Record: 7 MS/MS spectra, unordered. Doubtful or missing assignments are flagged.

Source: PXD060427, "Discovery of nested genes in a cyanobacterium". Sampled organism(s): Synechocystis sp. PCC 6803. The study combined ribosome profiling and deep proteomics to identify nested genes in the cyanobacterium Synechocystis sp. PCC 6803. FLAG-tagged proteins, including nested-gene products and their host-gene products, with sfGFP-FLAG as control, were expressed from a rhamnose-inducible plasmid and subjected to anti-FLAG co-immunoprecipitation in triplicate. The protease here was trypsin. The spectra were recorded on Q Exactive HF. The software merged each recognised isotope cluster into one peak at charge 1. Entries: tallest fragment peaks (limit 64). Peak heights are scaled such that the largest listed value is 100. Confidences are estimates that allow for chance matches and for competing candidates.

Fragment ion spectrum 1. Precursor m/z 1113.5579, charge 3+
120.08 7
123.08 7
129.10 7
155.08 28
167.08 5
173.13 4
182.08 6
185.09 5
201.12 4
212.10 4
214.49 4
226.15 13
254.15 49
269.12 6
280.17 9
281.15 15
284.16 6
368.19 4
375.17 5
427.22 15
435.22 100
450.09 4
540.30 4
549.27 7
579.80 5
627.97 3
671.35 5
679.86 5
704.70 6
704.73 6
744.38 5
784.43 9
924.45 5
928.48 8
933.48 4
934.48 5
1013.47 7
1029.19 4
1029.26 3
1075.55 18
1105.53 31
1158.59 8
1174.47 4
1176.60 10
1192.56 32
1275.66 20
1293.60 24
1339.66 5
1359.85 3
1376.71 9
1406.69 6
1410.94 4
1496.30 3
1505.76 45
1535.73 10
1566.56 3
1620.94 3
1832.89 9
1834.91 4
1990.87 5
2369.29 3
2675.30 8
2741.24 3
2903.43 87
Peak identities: 120.08 imm. F, 155.08 int PG, 167.08 int PS-H2O, 173.13 int TV-CO, 182.08 y(1), 185.09 int PS, 201.12 int TV, 212.10 int NP, 254.15 int PGV, 269.12 int NPG, 281.15 y(2), 368.19 int NPGV, 427.22 int VTEP, 435.22 y(4), 540.30 int PSIEL, 549.27 y(5), 579.80 b(11)-H2O^2, 671.35 b(6), 679.86 b(13)-H2O^2, 744.38 b(14)-H2O^2, 784.43 b(7), 928.48 b(9), 933.48 y(8), 934.48 y(8) M+1, 1075.55 b(10), 1105.53 y(10), 1158.59 b(11)-H2O, 1176.60 b(11), 1192.56 y(11), 1275.66 b(12), 1293.60 y(12), 1376.71 b(13), 1406.69 y(13), 1505.76 b(14), 1535.73 y(14), 1832.89 y(17), 2903.43 b(27)
Possible sequences:
1. SRLEANLGSFTVTEPSIELTSGDDRINPGVY selected as M+1: 99%
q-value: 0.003; Neutral mass: 3337.652 Da (M+1 peak)

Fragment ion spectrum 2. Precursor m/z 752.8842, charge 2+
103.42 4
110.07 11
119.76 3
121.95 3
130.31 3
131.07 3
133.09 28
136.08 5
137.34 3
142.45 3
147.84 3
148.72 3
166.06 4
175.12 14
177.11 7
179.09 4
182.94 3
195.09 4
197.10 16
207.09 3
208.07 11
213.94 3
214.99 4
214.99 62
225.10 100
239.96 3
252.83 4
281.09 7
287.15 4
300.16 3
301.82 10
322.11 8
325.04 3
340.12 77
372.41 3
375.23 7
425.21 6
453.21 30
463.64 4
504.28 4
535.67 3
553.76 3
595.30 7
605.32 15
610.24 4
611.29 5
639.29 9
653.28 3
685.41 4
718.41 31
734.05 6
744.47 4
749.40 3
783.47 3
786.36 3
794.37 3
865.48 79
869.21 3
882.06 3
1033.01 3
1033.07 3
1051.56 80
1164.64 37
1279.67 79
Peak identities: 110.07 imm. H, 175.12 y(1), 197.10 a(2), 207.09 b(2)-H2O, 225.10 b(2), 322.11 b(3)-H2O, 340.12 b(3), 375.23 y(3), 425.21 a(4), 453.21 b(4), 504.28 y(4), 605.32 y(5), 611.29 a(5), 639.29 b(5), 718.41 y(6), 786.36 b(6), 865.48 y(7), 1051.56 y(8), 1164.64 y(9), 1279.67 y(10)
Possible sequences:
1. SHDLWFLTESIR selected as M+1: 99%
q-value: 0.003; Neutral mass: 1503.754 Da (M+1 peak)

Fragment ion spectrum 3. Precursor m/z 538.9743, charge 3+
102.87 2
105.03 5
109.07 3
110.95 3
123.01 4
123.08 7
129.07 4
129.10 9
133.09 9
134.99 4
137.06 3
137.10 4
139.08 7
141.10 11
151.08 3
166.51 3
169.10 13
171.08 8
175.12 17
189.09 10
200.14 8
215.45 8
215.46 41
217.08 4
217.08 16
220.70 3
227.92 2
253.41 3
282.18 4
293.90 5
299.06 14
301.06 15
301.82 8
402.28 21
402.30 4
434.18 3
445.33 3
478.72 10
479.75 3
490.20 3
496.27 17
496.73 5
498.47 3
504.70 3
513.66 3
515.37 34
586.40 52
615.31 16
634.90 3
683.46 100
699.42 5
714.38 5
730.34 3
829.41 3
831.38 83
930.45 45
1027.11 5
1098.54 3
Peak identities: 141.10 int PA-CO, 169.10 int PA, 175.12 y(1), 189.09 a(2), 217.08 b(2), 282.18 int PAI, 402.28 y(3), 515.37 y(4), 586.40 y(5), 683.46 y(6), 831.38 b(7), 930.45 b(8), 1098.54 b(10)
Possible sequences:
1. TDETRLDVPAIVKR selected as M+2: 99%
Neutral mass: 1613.901 Da (M+2 peak)

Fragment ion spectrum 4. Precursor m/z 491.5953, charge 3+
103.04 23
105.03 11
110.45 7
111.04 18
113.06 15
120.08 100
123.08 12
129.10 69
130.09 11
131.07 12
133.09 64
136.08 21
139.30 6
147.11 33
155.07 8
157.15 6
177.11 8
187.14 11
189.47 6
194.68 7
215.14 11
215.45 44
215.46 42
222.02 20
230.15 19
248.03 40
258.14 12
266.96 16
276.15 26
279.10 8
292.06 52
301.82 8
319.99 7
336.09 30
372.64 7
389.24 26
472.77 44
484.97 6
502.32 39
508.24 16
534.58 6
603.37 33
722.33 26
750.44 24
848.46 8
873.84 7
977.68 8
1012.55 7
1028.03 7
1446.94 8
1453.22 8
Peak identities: 120.08 imm. F, 129.10 y(1)-H2O, 130.09 y(1)-NH3, 136.08 imm. Y, 147.11 y(1), 230.15 b(2), 258.14 y(2)-H2O, 276.15 y(2), 389.24 y(3), 502.32 y(4), 508.24 b(4), 603.37 y(5), 722.33 b(6), 750.44 y(6)
Possible sequences:
1. TKYDVDFTLLEK selected as M+1: 99%
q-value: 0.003; Neutral mass: 1471.764 Da (M+1 peak)

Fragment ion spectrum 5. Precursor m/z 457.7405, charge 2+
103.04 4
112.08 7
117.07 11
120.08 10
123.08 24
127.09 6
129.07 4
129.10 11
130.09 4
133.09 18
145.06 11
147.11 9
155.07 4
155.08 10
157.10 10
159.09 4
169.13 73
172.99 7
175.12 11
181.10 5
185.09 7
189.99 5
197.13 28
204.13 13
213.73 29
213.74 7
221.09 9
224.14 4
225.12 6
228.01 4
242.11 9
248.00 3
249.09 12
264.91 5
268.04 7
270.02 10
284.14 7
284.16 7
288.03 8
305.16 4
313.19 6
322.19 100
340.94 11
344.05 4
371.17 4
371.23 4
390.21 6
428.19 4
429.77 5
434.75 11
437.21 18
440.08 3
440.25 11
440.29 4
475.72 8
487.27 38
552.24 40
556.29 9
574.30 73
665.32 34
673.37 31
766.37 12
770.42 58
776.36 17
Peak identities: 117.07 a(2), 129.10 y(1)-H2O, 130.09 y(1)-NH3, 145.06 b(2), 147.11 y(1), 159.09 imm. W, 204.13 y(2), 242.11 b(3), 284.16 int PVS, 371.17 int SPW, 390.21 y(3), 428.19 int SPWG, 487.27 y(4), 556.29 y(5)-H2O, 574.30 y(5), 673.37 y(6), 770.42 y(7)
Possible sequences:
1. SGPVSPWGK: 99%
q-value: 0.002; Neutral mass: 913.466 Da

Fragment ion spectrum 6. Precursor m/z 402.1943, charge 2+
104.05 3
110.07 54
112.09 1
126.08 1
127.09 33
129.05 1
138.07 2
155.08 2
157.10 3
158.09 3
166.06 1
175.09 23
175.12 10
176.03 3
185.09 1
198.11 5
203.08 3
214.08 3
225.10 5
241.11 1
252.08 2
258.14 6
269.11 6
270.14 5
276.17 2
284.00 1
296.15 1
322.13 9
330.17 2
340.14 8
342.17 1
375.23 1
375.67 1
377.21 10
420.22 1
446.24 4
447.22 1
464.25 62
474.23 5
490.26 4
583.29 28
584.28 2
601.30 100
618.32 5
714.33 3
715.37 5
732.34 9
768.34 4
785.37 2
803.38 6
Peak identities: 104.05 imm. M, 110.07 imm. H, 112.09 imm. R-NH3, 158.09 y(1)-NH3, 175.09 a(2), 175.12 y(1), 203.08 b(2), 225.10 int HS, 241.11 int MH-CO, 269.11 int MH, 276.17 y(2), 322.13 b(3)-H2O, 340.14 b(3), 377.21 y(3), 446.24 y(4)-H2O, 447.22 y(4)-NH3, 464.25 y(4), 583.29 y(5)-H2O, 584.28 y(5)-NH3, 601.30 y(5), 714.33 y(6)-H2O, 732.34 y(6), 803.38 p
Possible sequences:
1. AMHSTTR: 99%
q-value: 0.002; Neutral mass: 802.374 Da

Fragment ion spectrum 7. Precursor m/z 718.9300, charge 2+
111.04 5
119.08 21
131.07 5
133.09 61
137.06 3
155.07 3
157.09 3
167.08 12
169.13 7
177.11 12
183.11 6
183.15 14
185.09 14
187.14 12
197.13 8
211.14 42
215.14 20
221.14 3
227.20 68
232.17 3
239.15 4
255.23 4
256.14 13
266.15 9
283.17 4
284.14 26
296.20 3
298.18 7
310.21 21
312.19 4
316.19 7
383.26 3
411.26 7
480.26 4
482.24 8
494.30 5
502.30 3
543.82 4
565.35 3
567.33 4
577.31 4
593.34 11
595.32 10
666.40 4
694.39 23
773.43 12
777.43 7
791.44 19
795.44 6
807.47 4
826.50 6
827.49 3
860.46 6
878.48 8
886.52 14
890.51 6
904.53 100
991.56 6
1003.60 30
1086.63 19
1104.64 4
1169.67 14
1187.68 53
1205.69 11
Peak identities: none
Possible sequences: no peptide assigned
Neutral mass: 1435.845 Da